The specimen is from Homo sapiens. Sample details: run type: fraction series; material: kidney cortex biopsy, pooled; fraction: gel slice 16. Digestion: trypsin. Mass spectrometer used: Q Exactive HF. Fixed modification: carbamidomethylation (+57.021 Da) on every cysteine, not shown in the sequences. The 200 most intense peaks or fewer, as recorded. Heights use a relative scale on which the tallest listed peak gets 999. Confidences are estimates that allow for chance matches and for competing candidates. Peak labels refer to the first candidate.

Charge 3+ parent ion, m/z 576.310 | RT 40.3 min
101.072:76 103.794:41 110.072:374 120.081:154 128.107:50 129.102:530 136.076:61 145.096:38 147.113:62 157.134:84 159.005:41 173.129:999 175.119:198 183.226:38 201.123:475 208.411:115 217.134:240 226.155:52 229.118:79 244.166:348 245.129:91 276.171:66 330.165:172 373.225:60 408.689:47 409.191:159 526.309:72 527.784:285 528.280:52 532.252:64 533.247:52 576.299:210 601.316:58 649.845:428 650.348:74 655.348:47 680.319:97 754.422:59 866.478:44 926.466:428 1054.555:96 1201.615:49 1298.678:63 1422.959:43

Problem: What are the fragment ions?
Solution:
- 175.119: y1+
- 526.309: y4+
- 655.348: y5+
- 754.422: y6+
- 926.466: y8+
- 1054.555: y9+
- 527.784: y9++
- 1298.678: y11+
- 649.845: y11++
- 201.123: b2+
- 330.165: b3+
- 1201.615: b11+
- 601.316: b11++
- 173.129: a2+
- 217.134: PF-CO internal
- 229.118: VE internal
- 245.129: PF internal
- 276.171: FK internal
- 373.225: PFK internal
- 110.072: H immonium
- 120.081: F immonium
- 650.348: y11++ isotope

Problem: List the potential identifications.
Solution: TVEVPFKGDVEHTIR
Chance of being right: 0.99

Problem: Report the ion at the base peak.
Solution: That's a2+ at m/z 173.129, in other words the first 2 residues (TV), charge 1+, minus CO.

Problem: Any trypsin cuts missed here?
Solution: 1 (after K7).